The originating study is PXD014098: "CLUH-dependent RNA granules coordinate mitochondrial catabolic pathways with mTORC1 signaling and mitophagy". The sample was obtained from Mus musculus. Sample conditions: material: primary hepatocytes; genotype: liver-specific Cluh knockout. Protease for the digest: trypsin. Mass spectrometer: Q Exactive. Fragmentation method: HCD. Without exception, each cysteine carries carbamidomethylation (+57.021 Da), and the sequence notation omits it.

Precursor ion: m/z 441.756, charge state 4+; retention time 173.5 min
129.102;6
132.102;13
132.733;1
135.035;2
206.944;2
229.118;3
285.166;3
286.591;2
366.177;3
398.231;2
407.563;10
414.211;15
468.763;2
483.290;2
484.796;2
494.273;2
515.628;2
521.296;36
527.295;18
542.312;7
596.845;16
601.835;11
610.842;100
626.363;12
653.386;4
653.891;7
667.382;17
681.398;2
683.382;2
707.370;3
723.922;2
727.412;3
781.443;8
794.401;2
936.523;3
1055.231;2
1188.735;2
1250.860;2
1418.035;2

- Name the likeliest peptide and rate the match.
  RQELVTKIDHILDAL
Assignment confidence: 99%
Also possible: n/a

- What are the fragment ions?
  y1 132.102; int(ID) 229.118; b2 285.166; int(IDH) 366.177; b10+++ 407.563; b3 414.211; b8++ 484.796; int(KIDH) 494.273; b13+++ 521.296; b4 527.295; b9++ 542.312; b10-H2O++ 601.835; b10++ 610.842; b5 626.363; b11++ 667.382; y6 681.398; b12++ 723.922; b6 727.412; b13++ 781.443